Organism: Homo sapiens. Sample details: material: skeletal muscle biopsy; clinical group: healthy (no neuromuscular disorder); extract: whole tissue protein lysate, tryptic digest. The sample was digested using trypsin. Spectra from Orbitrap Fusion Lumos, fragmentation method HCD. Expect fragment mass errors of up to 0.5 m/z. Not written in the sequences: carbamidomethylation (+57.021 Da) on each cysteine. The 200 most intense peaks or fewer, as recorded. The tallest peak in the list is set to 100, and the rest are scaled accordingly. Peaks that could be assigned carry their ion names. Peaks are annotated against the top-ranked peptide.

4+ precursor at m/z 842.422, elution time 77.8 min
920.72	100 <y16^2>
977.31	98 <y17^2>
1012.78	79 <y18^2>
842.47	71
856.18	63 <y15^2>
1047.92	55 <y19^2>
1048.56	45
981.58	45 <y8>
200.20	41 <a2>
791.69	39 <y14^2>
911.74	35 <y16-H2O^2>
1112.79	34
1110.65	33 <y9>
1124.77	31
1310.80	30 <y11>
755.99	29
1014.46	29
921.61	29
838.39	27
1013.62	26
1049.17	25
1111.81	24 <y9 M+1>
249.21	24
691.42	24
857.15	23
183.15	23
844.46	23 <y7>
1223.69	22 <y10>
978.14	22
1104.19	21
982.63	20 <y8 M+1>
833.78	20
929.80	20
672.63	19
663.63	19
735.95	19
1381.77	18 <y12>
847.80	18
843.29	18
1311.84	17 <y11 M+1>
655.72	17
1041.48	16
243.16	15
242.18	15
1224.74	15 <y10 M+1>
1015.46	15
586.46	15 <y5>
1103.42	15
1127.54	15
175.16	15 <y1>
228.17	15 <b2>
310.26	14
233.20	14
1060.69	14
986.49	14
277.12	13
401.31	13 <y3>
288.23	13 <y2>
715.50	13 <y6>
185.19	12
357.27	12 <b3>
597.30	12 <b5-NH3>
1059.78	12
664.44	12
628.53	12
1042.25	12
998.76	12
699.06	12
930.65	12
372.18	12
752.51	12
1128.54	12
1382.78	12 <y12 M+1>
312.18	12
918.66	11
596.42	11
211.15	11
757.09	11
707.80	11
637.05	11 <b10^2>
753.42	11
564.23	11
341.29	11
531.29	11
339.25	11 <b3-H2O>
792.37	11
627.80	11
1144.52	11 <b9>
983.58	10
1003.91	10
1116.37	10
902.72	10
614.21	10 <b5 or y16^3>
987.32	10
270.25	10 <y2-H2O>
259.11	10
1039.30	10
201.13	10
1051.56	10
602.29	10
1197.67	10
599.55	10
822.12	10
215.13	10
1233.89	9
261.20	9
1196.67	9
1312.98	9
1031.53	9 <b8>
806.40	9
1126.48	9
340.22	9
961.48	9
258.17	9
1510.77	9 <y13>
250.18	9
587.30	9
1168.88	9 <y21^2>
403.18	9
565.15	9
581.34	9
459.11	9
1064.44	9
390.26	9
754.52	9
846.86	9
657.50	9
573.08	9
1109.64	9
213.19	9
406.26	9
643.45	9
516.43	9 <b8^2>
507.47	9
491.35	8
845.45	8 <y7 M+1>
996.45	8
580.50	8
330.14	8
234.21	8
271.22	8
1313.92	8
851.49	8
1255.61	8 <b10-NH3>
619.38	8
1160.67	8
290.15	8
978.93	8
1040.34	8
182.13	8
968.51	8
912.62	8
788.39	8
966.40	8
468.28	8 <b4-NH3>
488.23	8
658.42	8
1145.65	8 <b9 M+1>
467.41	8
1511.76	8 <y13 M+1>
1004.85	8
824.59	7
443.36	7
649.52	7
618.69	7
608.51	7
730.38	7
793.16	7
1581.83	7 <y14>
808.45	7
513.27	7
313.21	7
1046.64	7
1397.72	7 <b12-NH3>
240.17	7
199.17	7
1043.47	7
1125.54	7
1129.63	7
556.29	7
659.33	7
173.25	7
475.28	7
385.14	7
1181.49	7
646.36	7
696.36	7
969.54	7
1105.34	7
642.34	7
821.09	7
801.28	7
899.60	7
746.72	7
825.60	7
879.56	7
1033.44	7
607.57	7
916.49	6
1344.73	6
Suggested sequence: QVEQEKCELQAALEEAEASLEHEEGKILR (0.50); alternatively QVEQEKCEIQAALEEAEASLEHEEGKILR (0.50)